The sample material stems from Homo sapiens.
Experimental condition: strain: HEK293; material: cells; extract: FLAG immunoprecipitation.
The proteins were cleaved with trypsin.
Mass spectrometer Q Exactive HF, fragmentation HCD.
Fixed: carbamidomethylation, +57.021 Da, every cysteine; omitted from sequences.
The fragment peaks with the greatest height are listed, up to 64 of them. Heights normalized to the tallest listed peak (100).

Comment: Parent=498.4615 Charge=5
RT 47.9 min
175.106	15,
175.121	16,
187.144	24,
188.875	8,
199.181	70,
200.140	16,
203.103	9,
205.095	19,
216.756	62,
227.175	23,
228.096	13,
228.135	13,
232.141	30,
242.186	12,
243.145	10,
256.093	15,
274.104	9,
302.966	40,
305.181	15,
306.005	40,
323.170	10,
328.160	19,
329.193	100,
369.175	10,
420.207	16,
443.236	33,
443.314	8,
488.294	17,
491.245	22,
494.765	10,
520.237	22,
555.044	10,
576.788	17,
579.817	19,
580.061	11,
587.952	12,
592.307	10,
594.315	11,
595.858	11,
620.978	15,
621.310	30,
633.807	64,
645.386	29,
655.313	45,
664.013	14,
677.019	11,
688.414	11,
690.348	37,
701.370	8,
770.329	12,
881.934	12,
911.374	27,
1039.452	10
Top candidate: DGTILKVSNKGLNSYKDPDNPGR (90%)
Modifications: none
Chemical formula: C106H174N32O37
Precursor mass error: -0.3 ppm
Bond coverage: 9 of 22
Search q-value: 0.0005
Protein: Histone acetyltransferase KAT6A (KAT6A, Q92794)
Position in protein: 57-79
Neutral mass: 2487.271 Da
Stretches of unproven order: D1-T3, L5-K6, S8-D17, P18-D19
Peak labels: 175.121 = y1 +R | 232.141 = y2 +G | 329.193 = y3 +P | 443.236 = y4 +N | 655.313 = y6 +PD | 328.160 = y6++ | 587.952 = y16+++ | 620.978 = y17+++ +V | 701.370 = y19+++ +LK | 274.104 = b3 +DGT | 256.093 = b3-H2O | 369.175 = b4-H2O | 621.310 = y17+++ isotope
Likely also present: LLNLKDSSMADASK, charge 3, m/z 498.26; its peaks: 227.175 = b2 | 305.181 = y3 | 420.207 = y4 | 491.245 = y5 | 911.374 = y9